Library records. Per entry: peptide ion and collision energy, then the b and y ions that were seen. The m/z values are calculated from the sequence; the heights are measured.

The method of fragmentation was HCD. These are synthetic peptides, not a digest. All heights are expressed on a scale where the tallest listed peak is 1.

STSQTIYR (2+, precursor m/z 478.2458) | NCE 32
175.119 <0.45> (y1)
189.087 <0.30> (b2)
338.182 <0.22> (y2)
451.266 <0.17> (y3)
552.314 <0.61> (y4)
680.373 <0.27> (y5)
767.405 <1.00> (y6)
868.452 <0.03> (y7)

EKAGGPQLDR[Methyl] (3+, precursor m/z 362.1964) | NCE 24
189.135 <0.22> (y1)
209.126 <0.03> (y3++)
258.145 <0.01> (b2)
270.642 <0.02> (b6++)
304.162 <0.35> (y2)
321.682 <0.15> (y5++)
350.193 <0.04> (y6++)
386.203 <0.01> (b4)
417.246 <1.00> (y3)
443.225 <0.10> (b5)
478.270 <0.05> (y9++)
545.304 <0.24> (y4)
668.336 <0.04> (b7)

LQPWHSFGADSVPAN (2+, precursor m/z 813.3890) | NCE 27
133.061 <0.02> (y1)
204.098 <0.04> (y2)
242.150 <0.10> (b2)
301.151 <1.00> (y3)
400.219 <0.02> (y4)
613.783 <0.04> (b11++)
662.341 <0.04> (b5)
692.818 <0.01> (y13++)
749.373 <0.02> (b6)
896.441 <0.02> (b7)
953.463 <0.01> (b8)
1024.500 <0.03> (b9)
1139.527 <0.04> (b10)
1226.559 <0.07> (b11)
1325.627 <0.39> (b12)
1384.628 <0.04> (y13)

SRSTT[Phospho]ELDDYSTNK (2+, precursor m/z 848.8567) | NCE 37
147.113 <0.81> (y1)
261.156 <1.00> (y2)
362.203 <0.63> (y3)
449.235 <0.48> (y4)
612.299 <0.54> (y5)
727.326 <0.34> (y6)

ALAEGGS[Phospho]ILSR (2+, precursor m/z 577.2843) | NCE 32
175.119 <0.11> (y1)
185.128 <1.00> (b2)
256.166 <0.30> (b3)
262.151 <0.22> (y2)
375.235 <0.26> (y3)
385.208 <0.03> (b4)
442.230 <0.02> (b5)
449.705 <0.03> (y8++)
485.224 <0.04> (y9++)
488.319 <0.12> (y4)
655.317 <0.03> (y5)
712.339 <0.03> (y6)
769.360 <0.48> (y7)
898.403 <0.12> (y8)
969.440 <0.35> (y9)

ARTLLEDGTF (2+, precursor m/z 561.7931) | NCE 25
166.086 <0.94> (y1)
228.146 <0.04> (b2)
267.134 <0.21> (y2)
324.155 <0.03> (y3)
329.193 <0.01> (b3)
342.706 <0.03> (b6++)
400.219 <0.05> (b7++)
428.730 <0.08> (b8++)
439.182 <0.03> (y4)
442.277 <0.12> (b4)
479.254 <0.22> (b9++)
555.361 <0.41> (b5)
568.225 <0.06> (y5)
681.309 <0.02> (y6)
684.404 <0.44> (b6)
799.431 <0.33> (b7)
856.452 <0.58> (b8)
895.441 <0.02> (y8)
957.500 <1.00> (b9)

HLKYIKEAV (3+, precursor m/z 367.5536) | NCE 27
118.086 <0.66> (y1)
189.123 <0.12> (y2)
190.126 <0.06> (b3++)
251.150 <0.80> (b2)
271.658 <0.20> (b4++)
318.166 <0.03> (y3)
328.200 <0.06> (b5++)
361.708 <0.03> (y6++)
379.245 <0.19> (b3)
392.247 <0.26> (b6++)
425.755 <0.04> (y7++)
446.261 <0.47> (y4)
456.769 <0.43> (b7++)
482.297 <0.06> (y8++)
492.287 <1.00> (b8++)
542.309 <0.13> (b4)
559.345 <0.26> (y5)
655.393 <0.13> (b5)
722.408 <0.08> (y6)
783.488 <0.03> (b6)

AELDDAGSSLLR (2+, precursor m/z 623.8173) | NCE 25
175.119 <0.09> (y1)
201.087 <1.00> (b2)
288.203 <0.08> (y2)
314.171 <0.21> (b3)
401.287 <0.05> (y3)
409.722 <0.01> (y8++)
429.198 <0.14> (b4)
488.319 <0.13> (y4)
523.777 <0.46> (y10++)
544.225 <0.11> (b5)
575.351 <0.16> (y5)
588.299 <0.04> (y11++)
615.262 <0.10> (b6)
632.373 <0.85> (y6)
672.284 <0.02> (b7)
703.410 <0.39> (y7)
759.316 <0.02> (b8)
818.437 <0.45> (y8)
933.464 <0.72> (y9)
1046.548 <0.50> (y10)

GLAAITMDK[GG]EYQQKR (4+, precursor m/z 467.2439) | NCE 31
171.113 <0.20> (b2)
175.119 <0.10> (y1)
242.150 <0.06> (b3)
303.214 <0.04> (y2)
313.187 <0.02> (b4)
361.701 <0.02> (y5++)
426.222 <0.02> (y6++)
431.272 <0.06> (y3)
447.219 <0.01> (y9+++)
480.902 <0.03> (y10+++)
518.596 <0.05> (y11+++)
547.291 <0.18> (y7++)
559.331 <0.07> (y4)
604.805 <0.29> (y8++)
670.325 <0.42> (y9++)
720.849 <1.00> (y10++)
777.391 <0.27> (y11++)
812.909 <0.07> (y12++)
851.437 <0.09> (y6)
1093.575 <0.02> (y7)
1208.602 <0.04> (y8)